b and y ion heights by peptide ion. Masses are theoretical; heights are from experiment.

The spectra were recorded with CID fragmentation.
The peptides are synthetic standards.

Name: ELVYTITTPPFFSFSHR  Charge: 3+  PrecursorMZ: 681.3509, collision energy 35
(200.109, 1) "y3++"
(243.134, 6) "b2"
(273.643, 1) "y4++"
(312.178, 1) "y2"
(317.159, 1) "y5++"
(342.202, 5) "b3"
(390.693, 1) "y6++"
(399.210, 1) "y3"
(505.266, 3) "b4"
(512.754, 1) "y8++"
(546.278, 2) "y4"
(561.280, 42) "y9++"
(606.313, 12) "b5"
(611.804, 32) "y10++"
(633.310, 1) "y5"
(662.328, 100) "y11++"
(718.870, 36) "y12++"
(719.397, 34) "b6"
(769.394, 79) "y13++"
(780.379, 1) "y6"
(820.445, 2) "b7"
(850.925, 91) "y14++"
(900.459, 35) "y15++"
(921.493, 1) "b8"
(927.447, 1) "y7"
(934.467, 2) "b16++"
(1018.546, 1) "b9"
(1024.500, 1) "y8"
(1115.598, 1) "b10"
(1121.553, 2) "y9"
(1222.600, 1) "y10"
(1262.667, 1) "b11"
(1323.648, 1) "y11"
(1409.735, 1) "b12"
(1436.732, 1) "y12"

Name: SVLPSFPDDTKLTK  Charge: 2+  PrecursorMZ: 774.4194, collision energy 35
(248.160, 1) "y2"
(300.192, 2) "b3"
(361.245, 1) "y3"
(397.245, 1) "b4"
(459.251, 1) "y8++"
(484.277, 1) "b5"
(489.340, 1) "y4"
(532.785, 4) "y9++"
(576.301, 2) "y10++"
(590.387, 4) "y5"
(594.301, 1) "b11++"
(624.827, 100) "y11++"
(631.345, 3) "b6"
(650.843, 1) "b12++"
(681.369, 35) "y12++"
(701.367, 1) "b13++"
(705.414, 2) "y6"
(728.398, 1) "b7"
(730.903, 1) "y13++"
(820.441, 1) "y7"
(843.425, 1) "b8"
(917.494, 29) "y8"
(958.452, 1) "b9"
(1059.499, 1) "b10"
(1064.562, 4) "y9"
(1151.594, 4) "y10"
(1187.594, 1) "b11"
(1248.647, 23) "y11"
(1300.678, 1) "b12"
(1361.731, 1) "y12"
(1401.726, 1) "b13"

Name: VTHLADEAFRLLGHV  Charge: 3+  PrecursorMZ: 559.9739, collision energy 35
(201.123, 5) "b2"
(213.129, 1) "y4++"
(226.137, 1) "b4++"
(255.145, 1) "y2"
(312.167, 2) "y3"
(319.169, 1) "b6++"
(338.182, 5) "b3"
(347.722, 1) "y6++"
(419.209, 1) "b8++"
(421.256, 1) "y7++"
(425.251, 1) "y4"
(451.266, 4) "b4"
(456.774, 3) "y8++"
(492.743, 1) "b9++"
(521.296, 33) "y9++"
(570.793, 1) "b10++"
(578.809, 2) "y10++"
(614.328, 15) "y11++"
(627.336, 2) "b11++"
(637.330, 5) "b6"
(670.870, 15) "y12++"
(683.878, 2) "b12++"
(694.436, 1) "y6"
(712.388, 8) "b13++"
(739.399, 100) "y13++"
(766.373, 2) "b7"
(780.918, 7) "b14++"
(789.923, 4) "y14++"
(837.410, 1) "b8"
(841.504, 1) "y7"
(912.541, 1) "y8"
(984.479, 1) "b9"
(1041.584, 1) "y9"
(1140.580, 1) "b10"
(1156.611, 1) "y10"
(1227.648, 1) "y11"
(1253.664, 1) "b11"
(1340.732, 1) "y12"
(1366.748, 1) "b12"
(1423.769, 1) "b13"

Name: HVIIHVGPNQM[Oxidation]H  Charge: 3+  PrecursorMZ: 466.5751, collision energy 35
(156.077, 11) "y1"
(216.089, 1) "y3++"
(232.155, 1) "b4++"
(237.135, 22) "b2"
(273.110, 1) "y4++"
(300.684, 100) "b5++"
(303.112, 3) "y2"
(321.637, 29) "y5++"
(350.148, 56) "y6++"
(350.219, 56) "b3"
(378.729, 51) "b7++"
(399.682, 73) "y7++"
(427.256, 3) "b8++"
(431.171, 5) "y3"
(484.277, 4) "b9++"
(524.753, 4) "y9++"
(545.214, 6) "y4"
(548.307, 22) "b10++"
(581.295, 74) "y10++"
(600.362, 65) "b5"
(621.824, 57) "b11++"
(630.830, 42) "y11++"
(642.266, 32) "y5"
(699.288, 77) "y6"
(699.430, 77) "b6"
(756.452, 5) "b7"
(798.356, 17) "y7"
(935.415, 1) "y8"
(967.547, 1) "b9"
(1048.499, 1) "y9"
(1095.606, 1) "b10"

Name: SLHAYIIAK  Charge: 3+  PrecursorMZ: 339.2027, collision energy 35
(147.113, 8) "y1"
(166.121, 11) "y3++"
(201.123, 5) "b2"
(205.113, 1) "b4++"
(218.150, 22) "y2"
(222.663, 7) "y4++"
(286.645, 11) "b5++"
(304.194, 3) "y5++"
(331.234, 100) "y3"
(399.729, 9) "b7++"
(408.242, 24) "y7++"
(409.219, 2) "b4"
(435.248, 3) "b8++"
(444.318, 22) "y4"
(464.784, 13) "y8++"
(572.283, 22) "b5"
(607.381, 1) "y5"
(678.419, 1) "y6"
(685.367, 13) "b6"
(798.451, 1) "b7"

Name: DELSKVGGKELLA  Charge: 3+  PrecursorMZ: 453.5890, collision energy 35
(203.139, 3) "y2"
(245.077, 100) "b2"
(287.148, 1) "b5++"
(287.184, 1) "y5++"
(315.695, 1) "y6++"
(316.223, 1) "y3"
(336.682, 2) "b6++"
(344.205, 3) "y7++"
(358.161, 15) "b3"
(365.193, 2) "b7++"
(393.703, 4) "b8++"
(393.740, 4) "y8++"
(445.193, 7) "b4"
(457.751, 4) "b9++"
(457.787, 4) "y9++"
(501.303, 2) "y10++"
(522.272, 2) "b10++"
(557.845, 11) "y11++"
(573.288, 6) "b5"
(573.361, 6) "y5"
(578.814, 10) "b11++"
(622.366, 4) "y12++"
(630.382, 5) "y6"
(635.356, 48) "b12++"
(672.356, 6) "b6"
(687.404, 14) "y7"
(729.378, 3) "b7"
(786.399, 5) "b8"
(786.472, 5) "y8"
(914.494, 2) "b9"
(914.567, 2) "y9"
(1156.621, 1) "b11"